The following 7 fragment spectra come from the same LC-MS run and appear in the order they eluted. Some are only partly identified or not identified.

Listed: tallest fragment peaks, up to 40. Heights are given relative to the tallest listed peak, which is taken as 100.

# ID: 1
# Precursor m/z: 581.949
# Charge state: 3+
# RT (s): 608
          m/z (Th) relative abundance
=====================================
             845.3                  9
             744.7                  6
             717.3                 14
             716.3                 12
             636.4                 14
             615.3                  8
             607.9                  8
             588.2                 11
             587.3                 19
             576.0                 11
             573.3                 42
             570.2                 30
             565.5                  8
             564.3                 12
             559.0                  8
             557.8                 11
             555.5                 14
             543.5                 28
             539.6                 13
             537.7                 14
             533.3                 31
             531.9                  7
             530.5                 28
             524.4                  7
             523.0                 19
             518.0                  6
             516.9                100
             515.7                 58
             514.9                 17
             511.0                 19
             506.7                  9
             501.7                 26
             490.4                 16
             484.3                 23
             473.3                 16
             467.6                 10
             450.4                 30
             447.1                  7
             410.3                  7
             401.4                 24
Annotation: 473.3 -> y2, 587.3 -> y4, 716.3 -> y5, 845.3 -> y6, 524.4 -> y8++, 450.4 -> b6++, 514.9 -> b7++, 607.9 -> b9++, 636.4 -> b10++, 401.4 -> b6-H3PO4++, 530.5 -> y3 or b8-H3PO4++, 576.0 -> prec-H2O+++
Peptide call: (+229.16)-RGS(+79.97)SSDEEGGPK(+229.16) (confidence 0.50) or (+229.16)-RGSSS(+79.97)DEEGGPK(+229.16) (confidence 0.25) or (+229.16)-RGSS(+79.97)SDEEGGPK(+229.16) (confidence 0.25)
The fragments leave the site open.
From protein: A-kinase anchor protein 12 (AKAP12, Q02952)

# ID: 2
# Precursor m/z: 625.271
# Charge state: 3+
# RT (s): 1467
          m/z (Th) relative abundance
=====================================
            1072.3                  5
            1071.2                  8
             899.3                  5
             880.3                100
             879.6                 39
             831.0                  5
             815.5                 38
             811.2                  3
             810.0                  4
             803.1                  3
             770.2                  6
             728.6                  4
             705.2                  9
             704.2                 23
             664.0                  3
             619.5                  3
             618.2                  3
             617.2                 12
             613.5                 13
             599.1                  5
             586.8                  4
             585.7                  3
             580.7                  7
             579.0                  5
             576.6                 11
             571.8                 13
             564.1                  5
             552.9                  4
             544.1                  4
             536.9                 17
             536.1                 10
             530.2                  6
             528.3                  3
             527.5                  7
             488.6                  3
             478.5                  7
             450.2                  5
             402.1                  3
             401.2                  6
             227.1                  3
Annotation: 401.2 -> y3, 530.2 -> y4, 617.2 -> y5, 704.2 -> y6, 488.6 -> y9++, 899.3 -> b7, 1071.2 -> b9, 536.1 -> b9++, 585.7 -> b10++, 815.5 -> b14++, 880.3 -> b15++, 227.1 -> y2-H2O, 599.1 -> y5-H2O, 536.9 -> b10-H3PO4++, 576.6 -> b10-H2O++, 831.0 -> b15-H3PO4++, 618.2 -> y5 isotope, 705.2 -> y6 isotope, 1072.3 -> b9 isotope
Peptide call: (+229.16)-SASS(+79.97)GAEGDVSSEREP (confidence 0.40) or (+229.16)-SAS(+79.97)SGAEGDVSSEREP (confidence 0.35) or (+229.16)-S(+79.97)ASSGAEGDVSSEREP (confidence 0.20)
The fragments leave the site open.
From protein: D-aminoacyl-tRNA deacylase 1 (DTD1, Q8TEA8)

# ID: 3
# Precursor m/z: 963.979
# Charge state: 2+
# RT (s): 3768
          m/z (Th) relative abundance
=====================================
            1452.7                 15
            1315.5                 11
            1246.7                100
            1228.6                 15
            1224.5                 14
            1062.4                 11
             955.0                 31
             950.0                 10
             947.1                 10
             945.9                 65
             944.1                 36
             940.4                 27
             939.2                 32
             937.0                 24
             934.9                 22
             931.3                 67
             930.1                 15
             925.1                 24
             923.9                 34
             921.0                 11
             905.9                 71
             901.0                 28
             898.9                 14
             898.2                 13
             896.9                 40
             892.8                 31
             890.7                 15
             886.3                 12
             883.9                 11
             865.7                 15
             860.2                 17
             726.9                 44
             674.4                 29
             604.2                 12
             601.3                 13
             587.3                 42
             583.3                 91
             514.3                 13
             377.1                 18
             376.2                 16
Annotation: 376.2 -> y1, 587.3 -> y3, 674.4 -> y4, 1062.4 -> y7, 1246.7 -> y9, 377.1 -> b1, 514.3 -> b2, 1228.6 -> y9-H2O, 1315.5 -> y10-H3PO4, 1452.7 -> y11-H3PO4, 726.9 -> y11-H3PO4++, 583.3 -> b3-H3PO4, 955.0 -> prec-H2O++
Peptide call: (+229.16)-FHS(+79.97)PSTTWSPNK(+229.16) (confidence 0.60) or (+229.16)-FHSPS(+79.97)TTWSPNK(+229.16) (confidence 0.20) or (+229.16)-FHSPSTT(+79.97)WSPNK(+229.16) (confidence 0.15) or (+229.16)-FHSPSTTWS(+79.97)PNK(+229.16) (confidence 0.05)
The fragments leave the site open.
From protein: Protein SCAF11 (SCAF11, Q99590)

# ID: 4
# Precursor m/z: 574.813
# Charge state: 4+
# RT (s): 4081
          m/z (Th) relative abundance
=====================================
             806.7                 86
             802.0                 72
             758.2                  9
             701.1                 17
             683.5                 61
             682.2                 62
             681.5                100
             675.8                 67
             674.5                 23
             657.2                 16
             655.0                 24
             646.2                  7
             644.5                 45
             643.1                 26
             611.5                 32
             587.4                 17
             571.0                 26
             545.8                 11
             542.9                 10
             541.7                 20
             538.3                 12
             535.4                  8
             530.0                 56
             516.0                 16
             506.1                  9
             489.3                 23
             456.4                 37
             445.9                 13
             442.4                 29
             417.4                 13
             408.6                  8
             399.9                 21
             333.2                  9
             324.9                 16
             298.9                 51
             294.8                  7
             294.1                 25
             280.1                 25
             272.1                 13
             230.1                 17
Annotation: 272.1 -> y2, 298.9 -> y5++, 587.4 -> b1, 399.9 -> b3++, 456.4 -> b4++, 530.0 -> b5++, 611.5 -> b6++, 655.0 -> b7++, 683.5 -> b8++, 417.4 -> y8-H3PO4++, 445.9 -> y9-H3PO4++, 489.3 -> y10-H3PO4++, 644.5 -> y12-H3PO4++, 701.1 -> y13-H3PO4++, 674.5 -> b8-H2O++, 802.0 -> b11-H3PO4++, 538.3 -> y10++ or y14+++, 675.8 -> b14+++ or b15-H3PO4+++, 806.7 -> y15-H3PO4++ or y14++
Peptide call: (+229.16)-K(+229.16)PNIFYSGPAS(+79.97)PARPR (confidence 0.99)
Share of listed intensity explained: 60%; Cleavages seen: 9 of 15; From protein: ATPase family AAA domain-containing protein 2 (ATAD2, Q6PL18)

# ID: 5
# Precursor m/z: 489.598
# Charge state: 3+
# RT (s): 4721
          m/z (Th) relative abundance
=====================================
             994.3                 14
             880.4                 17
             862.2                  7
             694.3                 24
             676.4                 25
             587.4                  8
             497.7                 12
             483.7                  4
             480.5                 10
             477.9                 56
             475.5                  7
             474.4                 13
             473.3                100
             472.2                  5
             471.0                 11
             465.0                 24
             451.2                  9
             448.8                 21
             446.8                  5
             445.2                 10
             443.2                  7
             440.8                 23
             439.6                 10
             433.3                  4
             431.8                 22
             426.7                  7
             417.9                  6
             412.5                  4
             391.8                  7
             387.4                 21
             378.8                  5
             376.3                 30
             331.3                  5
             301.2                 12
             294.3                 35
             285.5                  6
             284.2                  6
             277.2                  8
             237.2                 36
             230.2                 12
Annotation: 376.3 -> y1, 473.3 -> y2, 237.2 -> y2++, 587.4 -> y3, 294.3 -> y3++, 387.4 -> y4++, 694.3 -> b4, 880.4 -> b5, 440.8 -> b5++, 994.3 -> b6, 676.4 -> b4-H2O, 391.8 -> b5-H3PO4++, 431.8 -> b5-H2O++, 448.8 -> b6-H3PO4++, 497.7 -> b6++ or b7-H3PO4++, 483.7 -> prec-H2O+++, 474.4 -> y2 isotope
Peptide call: (+229.16)-LS(+79.97)PSWNPK(+229.16) (confidence 0.98)
Share of listed intensity explained: 63%; Cleavages seen: 4 of 7; From protein: Autophagy-related protein 2 homolog B (ATG2B, Q96BY7)

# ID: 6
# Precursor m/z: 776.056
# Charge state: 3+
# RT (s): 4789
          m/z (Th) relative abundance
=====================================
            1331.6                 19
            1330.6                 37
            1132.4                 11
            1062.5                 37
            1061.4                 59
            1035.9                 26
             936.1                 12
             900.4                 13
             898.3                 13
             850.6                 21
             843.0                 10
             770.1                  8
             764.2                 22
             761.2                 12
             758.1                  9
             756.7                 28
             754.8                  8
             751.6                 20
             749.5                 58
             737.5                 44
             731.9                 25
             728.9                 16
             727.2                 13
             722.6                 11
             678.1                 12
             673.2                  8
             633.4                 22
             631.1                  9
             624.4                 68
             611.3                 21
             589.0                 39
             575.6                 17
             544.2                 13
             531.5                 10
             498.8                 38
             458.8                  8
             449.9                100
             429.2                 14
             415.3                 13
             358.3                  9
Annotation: 544.2 -> y5, 631.1 -> y6, 1061.4 -> y10, 531.5 -> y10++, 1132.4 -> y11, 1330.6 -> y13, 749.5 -> y14++, 358.3 -> b1, 429.2 -> b2, 415.3 -> b5++, 498.8 -> b6++, 761.2 -> y7-NH3, 900.4 -> y17-H3PO4++, 936.1 -> y18-H3PO4++, 898.3 -> b6-H3PO4, 449.9 -> b6-H3PO4++, 843.0 -> b14-H3PO4++, 624.4 -> b9-H2O++ or y18-H3PO4+++, 633.4 -> b9++ or y17+++, 770.1 -> prec-H2O+++, 1062.5 -> y10 isotope, 1331.6 -> y13 isotope
Peptide call: (+229.16)-QAPFRS(+79.97)PTAPSVFSPTGNR (confidence 0.98)
Share of listed intensity explained: 62%; Cleavages seen: 8 of 18; From protein: Negative elongation factor A (NELFA, Q9H3P2)

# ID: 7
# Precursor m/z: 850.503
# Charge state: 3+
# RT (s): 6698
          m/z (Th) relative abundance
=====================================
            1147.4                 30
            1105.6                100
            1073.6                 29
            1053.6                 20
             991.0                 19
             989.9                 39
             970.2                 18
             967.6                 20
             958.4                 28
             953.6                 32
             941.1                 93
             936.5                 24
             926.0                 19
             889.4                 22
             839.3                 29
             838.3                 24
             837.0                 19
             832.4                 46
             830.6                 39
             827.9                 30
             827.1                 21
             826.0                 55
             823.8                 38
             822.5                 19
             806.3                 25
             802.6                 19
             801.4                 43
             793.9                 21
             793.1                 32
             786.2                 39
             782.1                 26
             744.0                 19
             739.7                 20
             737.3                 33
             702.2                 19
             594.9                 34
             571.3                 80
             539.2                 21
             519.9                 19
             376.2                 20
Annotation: 376.2 -> y1, 989.9 -> y15++, 571.3 -> b3, 967.6 -> b7, 782.1 -> b14++, 1073.6 -> y6-H3PO4, 941.1 -> y15-H3PO4++ or y14++
Peptide call: (+229.16)-ILDPEGLALGAVIASS(+79.97)K(+229.16)K(+229.16) (confidence 0.45) or (+229.16)-ILDPEGLALGAVIAS(+79.97)SK(+229.16)K(+229.16) (confidence 0.45)
The fragments leave the site open.
From protein: pre-rRNA 2'-O-ribose RNA methyltransferase FTSJ3 (FTSJ3, Q8IY81)

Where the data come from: Species sampled: Homo sapiens. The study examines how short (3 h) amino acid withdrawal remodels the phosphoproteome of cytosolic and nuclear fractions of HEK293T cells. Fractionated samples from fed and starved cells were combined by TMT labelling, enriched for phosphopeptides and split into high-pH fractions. Recorded for this sample: strain: HEK293T; material: cells; extract: phosphopeptide enrichment (Fe-NTA); fraction: 1. Peptides were generated by digestion with trypsin. Run on Orbitrap Fusion Lumos, fragmented with CID. Low-resolution MS/MS; allow 0.5 m/z on fragment masses.